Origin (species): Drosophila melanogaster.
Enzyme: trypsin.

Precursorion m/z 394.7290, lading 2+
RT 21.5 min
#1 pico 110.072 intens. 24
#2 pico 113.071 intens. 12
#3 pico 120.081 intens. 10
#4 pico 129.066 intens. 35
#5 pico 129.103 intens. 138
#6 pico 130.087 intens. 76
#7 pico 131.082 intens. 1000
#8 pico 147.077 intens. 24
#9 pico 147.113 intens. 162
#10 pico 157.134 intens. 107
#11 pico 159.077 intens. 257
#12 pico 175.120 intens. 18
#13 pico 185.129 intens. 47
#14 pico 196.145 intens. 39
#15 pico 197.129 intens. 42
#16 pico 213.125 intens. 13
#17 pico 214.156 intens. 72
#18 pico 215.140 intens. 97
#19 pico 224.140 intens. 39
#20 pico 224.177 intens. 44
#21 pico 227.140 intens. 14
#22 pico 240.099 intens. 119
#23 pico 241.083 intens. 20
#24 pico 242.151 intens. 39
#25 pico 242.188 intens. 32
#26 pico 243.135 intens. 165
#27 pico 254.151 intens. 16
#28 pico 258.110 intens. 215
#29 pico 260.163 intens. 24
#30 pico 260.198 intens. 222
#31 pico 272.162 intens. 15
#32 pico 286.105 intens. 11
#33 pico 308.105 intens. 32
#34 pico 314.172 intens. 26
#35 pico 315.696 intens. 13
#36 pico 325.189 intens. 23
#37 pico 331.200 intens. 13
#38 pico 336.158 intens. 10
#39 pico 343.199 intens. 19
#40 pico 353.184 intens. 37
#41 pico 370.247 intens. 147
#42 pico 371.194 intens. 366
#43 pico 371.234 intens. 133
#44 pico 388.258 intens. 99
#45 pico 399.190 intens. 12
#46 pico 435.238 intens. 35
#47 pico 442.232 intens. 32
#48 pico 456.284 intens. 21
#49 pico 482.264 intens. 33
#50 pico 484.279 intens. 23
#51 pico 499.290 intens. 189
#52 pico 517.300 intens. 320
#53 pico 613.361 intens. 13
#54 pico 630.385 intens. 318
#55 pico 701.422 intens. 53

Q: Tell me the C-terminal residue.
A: Lysine (K).

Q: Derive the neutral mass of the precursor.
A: 787.443 Da; that is (m/z − 1.00728) times 2.

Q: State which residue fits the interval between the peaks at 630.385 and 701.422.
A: The peaks are 71.037 apart, matching alanine (A) with residue mass 71.037.

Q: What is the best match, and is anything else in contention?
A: SALEQIK
ID confidence: 0.99
Could also be: n/a

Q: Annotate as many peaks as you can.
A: 129.10 = y1-H2O | 130.09 = y1-NH3 | 131.08 = a2 | 147.11 = y1 | 157.13 = internal AL-CO | 159.08 = b2 | 185.13 = internal AL | 214.16 = internal QI-CO | 215.14 = internal LE-CO | 240.10 = internal EQ-H2O | 242.15 = internal QI | 242.19 = y2-H2O | 243.14 = internal LE | 254.15 = b3-H2O | 258.11 = internal EQ | 260.20 = y2 | 272.16 = b3 | 314.17 = internal ALE | 315.70 = y5^2+ | 353.18 = internal LEQ-H2O | 370.25 = y3-H2O | 371.19 = internal LEQ | 371.23 = y3-NH3 | 388.26 = y3 | 442.23 = internal ALEQ | 484.28 = internal LEQI | 499.29 = y4-H2O | 517.30 = y4 | 613.36 = y5-NH3 | 630.39 = y5 | 701.42 = y6

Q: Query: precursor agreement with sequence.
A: The mass error is -0.7 ppm, as the calculated m/z is 394.7293.

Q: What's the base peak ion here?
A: It is a2 at m/z 131.082: the first 2 residues (SA), charge 1+, minus CO.